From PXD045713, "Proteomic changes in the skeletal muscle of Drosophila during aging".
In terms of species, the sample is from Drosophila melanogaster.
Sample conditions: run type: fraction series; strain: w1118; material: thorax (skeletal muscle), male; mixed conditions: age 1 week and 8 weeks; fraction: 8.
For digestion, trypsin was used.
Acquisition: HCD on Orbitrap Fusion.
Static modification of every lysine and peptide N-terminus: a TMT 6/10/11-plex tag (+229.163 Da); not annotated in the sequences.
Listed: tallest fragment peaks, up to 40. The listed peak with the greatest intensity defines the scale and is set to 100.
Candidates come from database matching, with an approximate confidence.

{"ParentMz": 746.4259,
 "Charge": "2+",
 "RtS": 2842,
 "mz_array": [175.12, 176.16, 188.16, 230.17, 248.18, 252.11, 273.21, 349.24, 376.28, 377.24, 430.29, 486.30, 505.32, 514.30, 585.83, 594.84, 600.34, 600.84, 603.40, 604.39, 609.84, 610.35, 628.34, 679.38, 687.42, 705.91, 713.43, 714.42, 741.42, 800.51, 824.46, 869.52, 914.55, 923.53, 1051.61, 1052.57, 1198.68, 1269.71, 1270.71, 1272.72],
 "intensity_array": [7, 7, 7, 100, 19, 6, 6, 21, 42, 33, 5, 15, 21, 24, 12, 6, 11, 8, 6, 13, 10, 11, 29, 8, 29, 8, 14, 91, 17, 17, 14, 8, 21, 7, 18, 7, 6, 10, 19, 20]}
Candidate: FHNLM[Oxidation]VEK
P(correct): 0.99
Modified residues: oxidation on M5 | Molecular formula: C62[13C]8H112N14[15N]2O17S | Explained intensity: 74% | Measured neutral mass: 1490.837 Da | Residues the ladder does not order: none
Annotation: {"intact tag": 230.17, "precursor-CH4SO++": 714.42, "y1": 376.28, "b1": 377.24, "y4-CH4SO": 687.42, "b3": 628.34, "b2": 514.30, "y6-CH4SO": 914.55, "y2": 505.32, "a1": 349.24, "y7-CH4SO": 1051.61, "y5-CH4SO": 800.51, "b4": 741.42, "a2": 486.30, "b5-CH4SO": 824.46, "a4": 713.43, "y3": 604.39, "a3": 600.34, "b6-CH4SO": 923.53, "b7-CH4SO": 1052.57}